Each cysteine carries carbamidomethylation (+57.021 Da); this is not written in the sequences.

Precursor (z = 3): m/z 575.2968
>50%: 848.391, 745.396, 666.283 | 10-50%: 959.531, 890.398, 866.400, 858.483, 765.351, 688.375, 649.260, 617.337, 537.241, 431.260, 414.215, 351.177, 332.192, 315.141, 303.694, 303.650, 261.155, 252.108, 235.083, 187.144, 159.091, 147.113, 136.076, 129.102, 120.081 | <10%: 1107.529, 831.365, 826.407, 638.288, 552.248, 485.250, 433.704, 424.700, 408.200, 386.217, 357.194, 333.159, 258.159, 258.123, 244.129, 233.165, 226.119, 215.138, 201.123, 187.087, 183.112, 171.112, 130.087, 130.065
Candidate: NHVGEEVTIGAWVANK
Assignment confidence: very strong
Alternative assignments: none
PTMs: none
Precursor mass error: -0.2 ppm
Explained intensity: 84%
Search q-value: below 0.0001
From protein: Asparagine--tRNA ligase (asnS, Q8DTM2)
Protein positions: 13-28
Species: Streptococcus mutans
Order taken from the database: N1-H2
Fragment assignments: y1-H2O = 129.102, y1-NH3 = 130.087, y1 = 147.113, immonium W = 159.091, internal-IG = 171.112, internal-VT-H2O = 183.112, internal-TI-CO = 187.144, internal-VT = 201.123, internal-TI = 215.138, b2-NH3 = 235.083, y2-NH3 = 244.129, b2 = 252.108, internal-AW = 258.123, y2 = 261.155, y3 = 332.192, b3 = 351.177, internal-AWV = 357.194, b4 = 408.200, internal-GAWV = 414.215, b8-H2O++ = 424.700, y4 = 431.260, b8++ = 433.704, b5 = 537.241, y5 = 617.337, a6 = 638.288, b6-NH3 = 649.260, b6 = 666.283, y6 = 688.375, y7 = 745.396, b7 = 765.351, b8-H2O = 848.391, y8 = 858.483, b8 = 866.400, y9 = 959.531

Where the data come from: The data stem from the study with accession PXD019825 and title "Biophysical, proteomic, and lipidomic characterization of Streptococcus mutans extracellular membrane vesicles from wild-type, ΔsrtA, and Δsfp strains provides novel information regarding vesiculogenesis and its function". Sample origin: Streptococcus mutans serotype C. Protease: trypsin. MS used: Q Exactive HF.